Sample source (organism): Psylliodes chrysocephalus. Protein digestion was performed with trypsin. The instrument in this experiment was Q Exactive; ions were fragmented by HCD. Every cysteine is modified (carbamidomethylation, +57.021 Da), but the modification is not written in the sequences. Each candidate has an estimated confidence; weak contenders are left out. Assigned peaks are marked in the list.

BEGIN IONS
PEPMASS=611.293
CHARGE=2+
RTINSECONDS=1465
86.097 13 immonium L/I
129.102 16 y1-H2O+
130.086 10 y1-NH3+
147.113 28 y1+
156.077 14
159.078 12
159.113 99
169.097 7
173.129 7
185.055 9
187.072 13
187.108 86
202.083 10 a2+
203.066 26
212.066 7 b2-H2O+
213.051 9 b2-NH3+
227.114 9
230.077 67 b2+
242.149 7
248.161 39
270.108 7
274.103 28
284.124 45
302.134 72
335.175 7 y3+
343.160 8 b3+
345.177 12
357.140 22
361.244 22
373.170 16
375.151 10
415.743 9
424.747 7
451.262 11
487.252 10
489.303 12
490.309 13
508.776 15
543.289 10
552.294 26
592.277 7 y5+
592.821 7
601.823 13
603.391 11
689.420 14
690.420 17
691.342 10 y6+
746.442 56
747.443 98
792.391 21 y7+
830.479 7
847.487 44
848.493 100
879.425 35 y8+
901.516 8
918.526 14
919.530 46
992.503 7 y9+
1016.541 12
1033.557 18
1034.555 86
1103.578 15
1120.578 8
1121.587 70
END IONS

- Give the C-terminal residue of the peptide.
  Lysine, i.e. K.

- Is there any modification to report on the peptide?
  No modifications to list.

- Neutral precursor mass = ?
  By the relation M = (m/z − 1.00728) × 2, M is 1220.571 Da.

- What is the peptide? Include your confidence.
  DNLSTVQEGMK [99%]

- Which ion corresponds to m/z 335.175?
  m/z 335.175 is labelled y3+, which refers to the last 3 residues (GMK), charge 1+.

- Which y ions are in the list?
  y1, y3, y5, y6, y7, y8 and y9.

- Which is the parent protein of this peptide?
  Eukaryotic translation initiation factor 3 subunit M (PSYICH_LOCUS14216, A0A9P0DCH6), residues 361 to 371.

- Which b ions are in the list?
  b2 and b3.